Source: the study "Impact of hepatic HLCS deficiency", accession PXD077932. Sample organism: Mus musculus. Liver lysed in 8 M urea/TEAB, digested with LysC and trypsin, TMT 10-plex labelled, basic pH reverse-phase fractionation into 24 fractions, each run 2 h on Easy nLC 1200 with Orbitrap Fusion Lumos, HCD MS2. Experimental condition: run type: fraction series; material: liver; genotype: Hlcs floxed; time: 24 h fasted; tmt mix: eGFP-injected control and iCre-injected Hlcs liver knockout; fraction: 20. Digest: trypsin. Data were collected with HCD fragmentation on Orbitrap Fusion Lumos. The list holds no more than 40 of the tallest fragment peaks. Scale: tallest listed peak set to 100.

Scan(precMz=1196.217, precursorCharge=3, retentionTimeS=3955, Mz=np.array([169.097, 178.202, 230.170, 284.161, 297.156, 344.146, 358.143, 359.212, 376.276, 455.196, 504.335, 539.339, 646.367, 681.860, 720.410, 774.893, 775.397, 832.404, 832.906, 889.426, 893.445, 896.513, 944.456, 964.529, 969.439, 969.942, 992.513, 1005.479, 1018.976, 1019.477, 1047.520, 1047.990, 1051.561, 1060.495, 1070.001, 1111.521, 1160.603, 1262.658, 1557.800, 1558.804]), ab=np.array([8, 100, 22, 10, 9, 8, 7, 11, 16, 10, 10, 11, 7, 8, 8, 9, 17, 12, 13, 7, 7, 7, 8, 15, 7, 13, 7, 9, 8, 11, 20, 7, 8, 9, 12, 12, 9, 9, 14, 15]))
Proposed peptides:
#1 IDDIYGDQHLVC(cam)TC(cam)PPMEVYESPFSEQK(tmt) (60%)
Observed mass: 3585.629 Da
Fragment matches: {"376.276": "y1", "504.335": "y2", "720.410": "y4", "964.529": "y6", "1051.561": "y7", "344.146": "b3", "230.170": "tag ion"}